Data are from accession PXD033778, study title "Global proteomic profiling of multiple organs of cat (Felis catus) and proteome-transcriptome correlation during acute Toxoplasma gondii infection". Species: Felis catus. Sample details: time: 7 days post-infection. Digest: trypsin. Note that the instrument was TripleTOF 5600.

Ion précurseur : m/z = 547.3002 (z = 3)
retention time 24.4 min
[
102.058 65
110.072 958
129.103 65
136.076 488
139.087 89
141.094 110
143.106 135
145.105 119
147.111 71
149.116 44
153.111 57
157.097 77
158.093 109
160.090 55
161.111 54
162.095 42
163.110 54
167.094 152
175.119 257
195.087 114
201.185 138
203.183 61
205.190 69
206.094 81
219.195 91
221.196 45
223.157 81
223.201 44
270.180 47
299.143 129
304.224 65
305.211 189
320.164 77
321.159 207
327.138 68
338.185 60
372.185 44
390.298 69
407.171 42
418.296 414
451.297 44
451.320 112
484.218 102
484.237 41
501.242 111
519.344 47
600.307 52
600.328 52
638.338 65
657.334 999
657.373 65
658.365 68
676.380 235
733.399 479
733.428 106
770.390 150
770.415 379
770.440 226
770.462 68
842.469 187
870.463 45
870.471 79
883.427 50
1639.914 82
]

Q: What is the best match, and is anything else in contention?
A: [iTRAQ8plex]-IEEGHIGVYYR
Confidence: strong, 90%

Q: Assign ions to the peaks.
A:
y5: 657.334
immonium H: 110.072
immonium Y: 136.076
b4: 733.399
b1: 418.296
y6: 770.415
y1: 175.119
b3: 676.380
y2-NH3: 321.159
whole tag: 305.211
a5: 842.469
int GH-CO: 167.094
int GH: 195.087
y3: 501.242
y1-NH3: 158.093
y3-NH3: 484.218
int GV: 157.097
a1: 390.298
b3-H2O: 658.365
int GV-CO: 129.103
y2: 338.185
y4: 600.307
int IGV: 270.180
a2: 519.344
b5: 870.463

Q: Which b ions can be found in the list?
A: b1, b3, b4 and b5.

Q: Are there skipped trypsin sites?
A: None.